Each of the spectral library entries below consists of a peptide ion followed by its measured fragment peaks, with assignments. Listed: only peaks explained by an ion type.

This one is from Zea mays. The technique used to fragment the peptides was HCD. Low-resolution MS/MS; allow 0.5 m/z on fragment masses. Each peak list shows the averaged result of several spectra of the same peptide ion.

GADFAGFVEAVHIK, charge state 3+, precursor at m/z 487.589
130.11 / 19 = y1-NH3,
244.10 / 32 = b3,
373.25 / 8 = b4-H2O,
391.29 / 21 = b4,
397.35 / 53 = y3,
550.37 / 25 = y5-NH3,
567.42 / 48 = y5,
568.41 / 16 = y5 M+1,
678.50 / 18 = y6-H2O,
696.46 / 100 = y6,
697.49 / 27 = y6 M+1,
777.48 / 4 = y7-H2O,
795.55 / 74 = y7,
796.55 / 31 = y7 M+1,
942.55 / 20 = y8,
999.65 / 44 = y9,
1000.67 / 18 = y9 M+1,
1070.68 / 23 = y10
Assignment confidence: 99%

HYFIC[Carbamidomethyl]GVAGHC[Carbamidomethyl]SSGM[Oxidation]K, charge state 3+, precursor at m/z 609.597
136.07 / 26 = imm(Y),
273.22 / 100 = a2,
276.24 / 15 = y2-H2O,
283.23 / 23 = b2-H2O,
351.23 / 8 = y3,
430.28 / 45 = b3-H2O,
431.30 / 10 = b3-H2O M+1,
440.32 / 11 = y8++,
633.96 / 20 = y12++,
758.46 / 46 = b14-H2O++,
764.12 / 24 = y14++,
778.44 / 54 = b6,
779.42 / 17 = b6 M+1,
822.44 / 12 = y7,
877.52 / 23 = b7,
878.53 / 11 = b7 M+1,
879.44 / 36 = y8,
880.44 / 9 = y8 M+1,
950.47 / 34 = y9,
951.50 / 12 = y9 M+1,
1005.55 / 32 = b9,
1106.55 / 18 = y11,
1266.58 / 16 = y12
Assignment confidence: 99%

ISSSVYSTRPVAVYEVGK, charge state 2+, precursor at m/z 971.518
204.18 / 100 = y2,
414.36 / 13 = y4-H2O,
559.31 / 5 = y10++,
595.42 / 38 = y5,
756.27 / 8 = b14++,
1177.71 / 17 = b11,
1178.80 / 9 = b11 M+1,
1218.83 / 9 = y11,
1305.81 / 22 = y12,
1306.82 / 17 = y12 M+1,
1319.90 / 20 = a13,
1482.94 / 12 = a14,
1639.96 / 67 = b15,
1640.96 / 62 = b15 M+1,
1710.98 / 12 = a16,
1738.96 / 30 = b16,
1739.95 / 34 = b16 M+1,
1796.00 / 12 = b17
Assignment confidence: 99%